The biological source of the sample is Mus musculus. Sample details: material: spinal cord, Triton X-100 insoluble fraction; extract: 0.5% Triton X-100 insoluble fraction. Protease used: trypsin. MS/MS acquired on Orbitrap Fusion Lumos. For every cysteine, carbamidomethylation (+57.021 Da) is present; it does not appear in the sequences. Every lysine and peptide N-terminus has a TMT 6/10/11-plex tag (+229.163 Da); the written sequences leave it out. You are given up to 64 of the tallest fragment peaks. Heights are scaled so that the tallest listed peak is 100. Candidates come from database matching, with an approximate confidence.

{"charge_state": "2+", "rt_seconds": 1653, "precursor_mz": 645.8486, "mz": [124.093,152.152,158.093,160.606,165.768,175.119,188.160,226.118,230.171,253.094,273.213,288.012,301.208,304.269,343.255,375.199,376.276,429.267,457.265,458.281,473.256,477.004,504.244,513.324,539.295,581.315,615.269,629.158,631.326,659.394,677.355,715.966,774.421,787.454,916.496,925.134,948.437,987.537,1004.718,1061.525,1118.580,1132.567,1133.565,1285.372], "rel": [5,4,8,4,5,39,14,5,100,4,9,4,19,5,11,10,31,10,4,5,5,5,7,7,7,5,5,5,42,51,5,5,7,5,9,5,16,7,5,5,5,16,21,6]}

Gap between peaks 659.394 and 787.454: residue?
The gap comes to 128.060. The residue that fits is glutamine (Q), residue mass 128.059.

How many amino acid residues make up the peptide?
Length: 9 residues.

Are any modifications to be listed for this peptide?
No reportable modification.

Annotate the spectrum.
175.119 -> y1, 375.199 -> y3, 504.244 -> y4, 948.437 -> y8, 343.255 -> b1, 659.394 -> b4, 787.454 -> b5, 916.496 -> b6, 987.537 -> b7, 158.093 -> y1-NH3, 615.269 -> y5-NH3, 513.324 -> b3-H2O, 230.171 -> whole tag

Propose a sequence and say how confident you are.
LSTQQEAER
Estimated confidence: confident

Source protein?
Histone deacetylase 5 (Hdac5, Q9Z2V6), residues 384 to 392.

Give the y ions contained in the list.
y1, y3, y4 and y8.

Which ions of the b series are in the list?
b1, b4, b5, b6 and b7.